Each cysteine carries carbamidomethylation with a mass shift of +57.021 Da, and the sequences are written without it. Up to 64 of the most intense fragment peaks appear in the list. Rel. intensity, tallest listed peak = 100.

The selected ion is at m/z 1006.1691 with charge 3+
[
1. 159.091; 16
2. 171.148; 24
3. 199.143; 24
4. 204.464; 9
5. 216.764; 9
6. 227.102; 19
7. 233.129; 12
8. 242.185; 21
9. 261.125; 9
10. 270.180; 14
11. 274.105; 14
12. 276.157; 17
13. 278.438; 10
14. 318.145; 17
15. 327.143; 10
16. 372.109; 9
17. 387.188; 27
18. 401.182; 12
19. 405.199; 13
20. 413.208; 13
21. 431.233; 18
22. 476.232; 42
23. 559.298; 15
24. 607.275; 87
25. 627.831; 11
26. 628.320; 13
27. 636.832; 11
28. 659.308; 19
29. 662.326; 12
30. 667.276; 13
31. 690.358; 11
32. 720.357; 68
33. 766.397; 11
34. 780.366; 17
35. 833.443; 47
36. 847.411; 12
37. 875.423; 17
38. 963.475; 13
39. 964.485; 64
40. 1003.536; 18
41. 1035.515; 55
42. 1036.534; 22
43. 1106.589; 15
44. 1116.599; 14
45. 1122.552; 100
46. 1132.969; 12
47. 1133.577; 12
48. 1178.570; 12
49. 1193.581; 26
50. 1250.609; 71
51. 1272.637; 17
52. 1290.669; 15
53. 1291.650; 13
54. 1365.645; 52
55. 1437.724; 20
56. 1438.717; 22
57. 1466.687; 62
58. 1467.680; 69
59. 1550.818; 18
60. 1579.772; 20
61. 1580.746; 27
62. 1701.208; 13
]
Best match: IKPYGTVTAANSSFLTDGASAMLIMAEEK - 99%
Modifications: none
Molecular formula: C132H214N32O44S2
Monoisotopic mass: 3015.4933 Da
Precursor error: -2.6 ppm
Backbone bonds with an ion: 17 of 28
Residues whose order the peaks leave open: I1-K2, P3-N11, E28-K29
Ions assigned: y2+ = 276.157, y3+ = 405.199, y4+ = 476.232, y5+ = 607.275, y6+ = 720.357, y7+ = 833.443, y8+ = 964.485, y9+ = 1035.515, y10+ = 1122.552, y11+ = 1193.581, y12+ = 1250.609, y13+ = 1365.645, y14+ = 1466.687, y15+ = 1579.772, b2+ = 242.185, b11+ = 1116.599, b13+ = 1290.669, b14+ = 1437.724, b15+ = 1550.818, y3-H2O+ = 387.188, b13-H2O++ = 636.832, int. PY-CO = 233.129, int. PY = 261.125, int. TDG = 274.105, int. PYG = 318.145, b14+ M+1 = 1438.717, y14+ M+1 = 1467.680

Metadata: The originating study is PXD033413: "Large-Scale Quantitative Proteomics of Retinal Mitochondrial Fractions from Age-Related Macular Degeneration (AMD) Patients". The sample comes from Homo sapiens. Recorded for this sample: material: retinal pigment epithelium, organelle-enriched fraction; clinical group: early AMD (Minnesota Grading System stage 2). enzyme=trypsin. Spectra from Orbitrap Fusion Lumos.